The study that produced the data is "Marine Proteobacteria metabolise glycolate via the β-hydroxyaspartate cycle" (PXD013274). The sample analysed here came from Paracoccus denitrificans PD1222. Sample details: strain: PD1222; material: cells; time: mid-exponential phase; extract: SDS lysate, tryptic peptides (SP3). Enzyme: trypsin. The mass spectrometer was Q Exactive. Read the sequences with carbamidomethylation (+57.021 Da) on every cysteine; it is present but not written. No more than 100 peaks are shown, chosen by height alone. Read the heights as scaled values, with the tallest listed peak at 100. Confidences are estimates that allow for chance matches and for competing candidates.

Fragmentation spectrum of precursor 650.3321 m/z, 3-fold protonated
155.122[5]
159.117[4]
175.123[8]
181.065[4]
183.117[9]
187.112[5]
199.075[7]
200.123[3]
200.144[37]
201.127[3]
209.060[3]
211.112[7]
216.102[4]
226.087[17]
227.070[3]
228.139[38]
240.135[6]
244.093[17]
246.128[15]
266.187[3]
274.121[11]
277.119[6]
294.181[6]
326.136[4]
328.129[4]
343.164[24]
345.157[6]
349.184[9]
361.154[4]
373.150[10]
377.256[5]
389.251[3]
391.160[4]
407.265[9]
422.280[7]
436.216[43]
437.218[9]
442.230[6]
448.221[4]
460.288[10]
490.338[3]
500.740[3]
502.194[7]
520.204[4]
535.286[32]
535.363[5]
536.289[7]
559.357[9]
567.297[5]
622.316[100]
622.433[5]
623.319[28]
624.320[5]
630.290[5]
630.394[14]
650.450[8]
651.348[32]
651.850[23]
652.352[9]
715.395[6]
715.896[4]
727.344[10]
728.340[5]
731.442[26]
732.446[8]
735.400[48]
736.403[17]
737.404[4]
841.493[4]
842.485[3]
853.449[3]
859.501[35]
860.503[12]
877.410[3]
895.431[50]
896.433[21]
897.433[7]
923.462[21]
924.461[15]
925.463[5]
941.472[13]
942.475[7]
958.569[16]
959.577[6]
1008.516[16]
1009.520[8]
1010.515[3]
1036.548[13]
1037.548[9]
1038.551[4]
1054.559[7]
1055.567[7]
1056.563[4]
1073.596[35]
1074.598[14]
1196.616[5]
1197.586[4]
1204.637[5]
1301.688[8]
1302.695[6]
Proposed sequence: ENFEKPPVICLSVSSSR
Assignment confidence: confident
Lower-ranked matches: none in contention
Chemical formula: C84H137N23O28S | Error: +1.1 ppm | Share of listed intensity explained: 57% | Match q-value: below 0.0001 | Measured neutral mass: 1947.974 Da | Order not fixed by the main ion series: E1-N2, P7-V8, S15-R17
Matched peaks:
227.070 b2-NH3
244.093 b2
246.128 internal IC-CO
274.121 internal IC
277.119 internal FE
294.181 internal PPV
349.184 y3
361.154 internal CLS
373.150 b3-H2O
391.160 b3
407.265 internal PPVI
422.280 internal KPPV
436.216 y4
437.218 y4 isotope
448.221 y8²⁺
502.194 b4-H2O
520.204 b4
535.286 y5
536.289 y5 isotope
567.297 internal PPVIC
622.316 y6
623.319 y6 isotope
624.320 y6 2nd isotope
630.290 b5-H2O
715.395 y13²⁺
715.896 y13²⁺ isotope
727.344 b6-H2O
728.340 b6-H2O isotope
735.400 y7
736.403 y7 isotope
737.404 y7 2nd isotope
853.449 y15²⁺
895.431 y8
896.433 y8 isotope
897.433 y8 2nd isotope
923.462 b8-H2O
924.461 b8-H2O isotope
925.463 b8-H2O 2nd isotope
941.472 b8
942.475 b8 isotope
1008.516 y9
1009.520 y9 isotope
1010.515 y9 2nd isotope
1036.548 b9-H2O
1037.548 b9-H2O isotope
1038.551 b9-H2O 2nd isotope
1054.559 b9
1055.567 b9 isotope
1056.563 b9 2nd isotope
1204.637 y11
1301.688 y12
1302.695 y12 isotope